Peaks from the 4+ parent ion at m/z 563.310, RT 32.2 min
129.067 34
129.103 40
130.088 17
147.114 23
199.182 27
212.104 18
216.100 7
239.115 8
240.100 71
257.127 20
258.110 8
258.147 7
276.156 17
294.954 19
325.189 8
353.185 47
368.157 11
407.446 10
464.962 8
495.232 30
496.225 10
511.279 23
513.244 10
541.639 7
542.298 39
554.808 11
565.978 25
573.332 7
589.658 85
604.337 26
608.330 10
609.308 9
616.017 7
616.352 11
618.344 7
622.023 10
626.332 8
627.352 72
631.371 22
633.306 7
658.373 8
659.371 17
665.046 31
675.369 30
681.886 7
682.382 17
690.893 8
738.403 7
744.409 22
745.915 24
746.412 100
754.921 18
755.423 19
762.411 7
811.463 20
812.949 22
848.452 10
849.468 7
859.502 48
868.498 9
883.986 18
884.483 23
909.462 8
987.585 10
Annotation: y1 = 147.114, y2 = 276.156, y5 = 604.337, y6 = 675.369, y7 = 746.412, y8 = 859.502, y9 = 987.585, y13++ = 744.409, y14++ = 812.949, y14+++ = 542.298, y15++ = 848.452, y15+++ = 565.978, y16++ = 883.986, y16+++ = 589.658, y17+++ = 627.352, y18+++ = 665.046, b2 = 258.110, y1-H2O = 129.103, y1-NH3 = 130.088, y2-H2O = 258.147, b2-H2O = 240.100, b3-H2O = 353.185, SQ internal = 216.100, y16++ M+1 = 884.483
Possible sequences: {"EQLLAAHDEQKKLAASQIEK": 0.99}
Modifications: none
Monoisotopic mass: 2249.2016 Da
Cleavages seen: 13 of 19
Measured neutral mass: 2249.211 Da
Order taken from the database: E1-Q2, D8-K11, S16-I18

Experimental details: The sample under study is from Homo sapiens. Digested with trypsin. Fragmentation by HCD.